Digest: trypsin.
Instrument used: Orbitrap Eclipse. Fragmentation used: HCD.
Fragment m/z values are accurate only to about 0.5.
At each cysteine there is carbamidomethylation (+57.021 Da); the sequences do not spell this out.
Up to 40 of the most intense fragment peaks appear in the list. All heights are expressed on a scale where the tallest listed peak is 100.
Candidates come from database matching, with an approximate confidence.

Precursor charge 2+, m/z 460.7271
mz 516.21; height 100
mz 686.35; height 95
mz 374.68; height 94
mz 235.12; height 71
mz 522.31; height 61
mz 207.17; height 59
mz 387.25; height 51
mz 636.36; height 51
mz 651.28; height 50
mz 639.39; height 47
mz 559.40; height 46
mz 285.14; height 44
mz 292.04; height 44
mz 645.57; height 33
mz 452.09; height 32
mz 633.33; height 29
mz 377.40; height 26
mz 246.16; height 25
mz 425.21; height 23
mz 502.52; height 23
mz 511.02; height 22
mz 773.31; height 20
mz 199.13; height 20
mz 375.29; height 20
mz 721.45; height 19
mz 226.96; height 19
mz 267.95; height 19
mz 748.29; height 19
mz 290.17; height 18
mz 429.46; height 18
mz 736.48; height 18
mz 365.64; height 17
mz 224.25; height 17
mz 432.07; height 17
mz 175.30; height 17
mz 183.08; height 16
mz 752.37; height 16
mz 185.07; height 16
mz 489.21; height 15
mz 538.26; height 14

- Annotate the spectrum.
  207.17 a2, 235.12 b2, 290.17 y2, 292.04 b3, 387.25 b4-H2O, 425.21 y7++, 452.09 p-H2O++, 516.21 y4, 686.35 y6

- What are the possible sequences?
  AYGLPEDR (0.99)

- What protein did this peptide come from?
  Serine-protein kinase ATM (Atm, Q62388), residues 1705 to 1712.

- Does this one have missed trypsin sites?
  No.

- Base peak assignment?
  Identity of m/z 516.21: y4 - the last 4 residues (PEDR), charge 1+.